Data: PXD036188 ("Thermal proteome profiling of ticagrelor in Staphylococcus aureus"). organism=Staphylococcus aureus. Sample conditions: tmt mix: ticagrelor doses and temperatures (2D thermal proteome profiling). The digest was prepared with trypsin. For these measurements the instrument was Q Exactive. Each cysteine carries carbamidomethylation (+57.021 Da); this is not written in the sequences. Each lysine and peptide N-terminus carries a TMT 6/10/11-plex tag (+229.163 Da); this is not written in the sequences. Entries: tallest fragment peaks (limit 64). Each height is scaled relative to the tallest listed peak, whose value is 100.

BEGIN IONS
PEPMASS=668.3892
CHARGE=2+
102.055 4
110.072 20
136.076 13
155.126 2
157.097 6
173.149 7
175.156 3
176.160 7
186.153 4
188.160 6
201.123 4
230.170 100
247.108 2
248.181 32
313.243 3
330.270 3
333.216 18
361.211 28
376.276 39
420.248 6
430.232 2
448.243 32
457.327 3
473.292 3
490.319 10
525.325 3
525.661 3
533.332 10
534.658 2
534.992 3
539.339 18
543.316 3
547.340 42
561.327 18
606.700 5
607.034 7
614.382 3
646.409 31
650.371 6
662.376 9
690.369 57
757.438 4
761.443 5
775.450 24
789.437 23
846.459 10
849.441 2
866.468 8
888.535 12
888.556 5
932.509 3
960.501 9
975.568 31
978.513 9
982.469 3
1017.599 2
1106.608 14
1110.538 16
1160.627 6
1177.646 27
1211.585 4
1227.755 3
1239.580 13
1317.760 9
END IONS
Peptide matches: {"MSIEVGNK": 0.99}
Modifications: only the fixed ones
Calculated monoisotopic mass: 1334.7634 Da
Mass error: +0.4 ppm
Share of listed intensity explained: 66%
Bond coverage: 7 of 7
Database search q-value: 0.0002
Neutral mass: 1334.764 Da
Matched peaks:
imm(E)	102.055
int. VG	157.097
int. SI	201.123
tag ion	230.170
a1	333.216
b1	361.211
y1	376.276
a2	420.248
b2-H2O	430.232
b2	448.243
y2-NH3	473.292
y2	490.319
a3	533.332
b3-H2O	543.316
y3	547.340
b3	561.327
y4	646.409
a4	662.376
b4	690.369
y5-H2O	757.438
a5	761.443
y5	775.450
b5	789.437
b6	846.459
y6	888.535
a7	932.509
b7	960.501
y7	975.568